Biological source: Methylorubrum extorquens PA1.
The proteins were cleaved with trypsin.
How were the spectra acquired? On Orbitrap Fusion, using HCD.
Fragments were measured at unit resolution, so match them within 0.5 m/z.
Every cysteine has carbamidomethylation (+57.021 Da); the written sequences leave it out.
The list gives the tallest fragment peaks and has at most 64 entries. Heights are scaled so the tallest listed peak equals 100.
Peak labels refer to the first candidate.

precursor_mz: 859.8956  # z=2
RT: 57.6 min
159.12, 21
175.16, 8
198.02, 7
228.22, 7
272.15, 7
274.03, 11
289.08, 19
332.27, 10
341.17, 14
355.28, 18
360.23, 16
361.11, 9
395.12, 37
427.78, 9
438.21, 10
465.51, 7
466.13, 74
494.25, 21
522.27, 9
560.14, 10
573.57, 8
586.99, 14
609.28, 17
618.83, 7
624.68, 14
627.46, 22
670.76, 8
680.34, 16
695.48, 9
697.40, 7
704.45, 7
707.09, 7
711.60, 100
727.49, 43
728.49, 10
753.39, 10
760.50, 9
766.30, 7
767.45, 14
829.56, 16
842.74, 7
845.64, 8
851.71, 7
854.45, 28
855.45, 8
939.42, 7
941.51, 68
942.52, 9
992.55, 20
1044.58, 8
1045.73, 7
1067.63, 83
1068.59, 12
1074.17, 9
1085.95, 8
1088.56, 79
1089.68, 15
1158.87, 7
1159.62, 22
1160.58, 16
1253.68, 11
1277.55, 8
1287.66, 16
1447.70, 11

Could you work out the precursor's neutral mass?
The calculation (m/z − 1.00728) × 2 returns 1717.777 Da.

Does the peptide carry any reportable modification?
No modification to report.

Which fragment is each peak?
y(1) +R (175.16), y(4) +GYV (494.25), y(5) +D (609.28), y(6) +A (680.34), y(7) +S (767.45), y(8) +S (854.45), y(8)^2 (427.78), y(9) +S (941.51), y(10) +F (1088.56), y(11) +A (1159.62), y(12) +Q (1287.66), y(13) +C (1447.70), b(2) +TG (159.12), b(3) +L (272.15), b(7)-18 (760.50), y(8) isotope (855.45), y(9) isotope (942.52), y(10) isotope (1089.68), y(11) isotope (1160.58)

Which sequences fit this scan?
1. TGLCQAFSSSADGYVR, 99%

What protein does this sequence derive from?
Putative fatty acid synthase multidomain protein (RkpA-like wcbR-like) (TK0001_4078, A0A2N9ATX9), residues 245 to 260; the same sequence is also encoded elsewhere (other genes: 1).